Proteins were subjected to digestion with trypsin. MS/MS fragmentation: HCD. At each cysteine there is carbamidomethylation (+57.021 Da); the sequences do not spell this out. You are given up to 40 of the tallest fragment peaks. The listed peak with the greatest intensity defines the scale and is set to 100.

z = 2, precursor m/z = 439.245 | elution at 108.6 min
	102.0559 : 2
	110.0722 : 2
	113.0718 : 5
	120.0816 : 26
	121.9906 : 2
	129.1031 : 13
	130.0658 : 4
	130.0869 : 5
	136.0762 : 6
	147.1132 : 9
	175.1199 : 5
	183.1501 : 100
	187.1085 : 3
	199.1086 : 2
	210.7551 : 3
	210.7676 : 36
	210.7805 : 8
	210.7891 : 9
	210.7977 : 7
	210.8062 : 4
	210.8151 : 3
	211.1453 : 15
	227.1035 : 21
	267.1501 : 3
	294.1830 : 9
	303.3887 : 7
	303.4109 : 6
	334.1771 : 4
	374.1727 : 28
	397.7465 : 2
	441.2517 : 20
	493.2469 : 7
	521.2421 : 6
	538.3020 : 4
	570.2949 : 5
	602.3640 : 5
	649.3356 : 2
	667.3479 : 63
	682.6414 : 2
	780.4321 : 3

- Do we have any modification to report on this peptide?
  No, there is none to report.

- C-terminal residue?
  Lysine, symbol K.

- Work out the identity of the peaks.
  - 102.0559: imm(E)
- 120.0816: imm(F)
- 129.1031: y1-H2O
- 130.0869: y1-NH3
- 147.1132: y1
- 183.1501: a2
- 199.1086: int PE-CO
- 211.1453: b2
- 227.1035: int PE
- 294.1830: y2
- 334.1771: y5²⁺
- 374.1727: int PEF
- 441.2517: y3
- 521.2421: int PEFF
- 570.2949: y4
- 649.3356: y5-H2O
- 667.3479: y5
- 780.4321: y6

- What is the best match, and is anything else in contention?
  PIPEFFK
Est. probability: 99%

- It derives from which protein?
  Carnitine O-Acetyl-Transferase, isoform A (CRAT, Q9VI16), residues 566 to 572.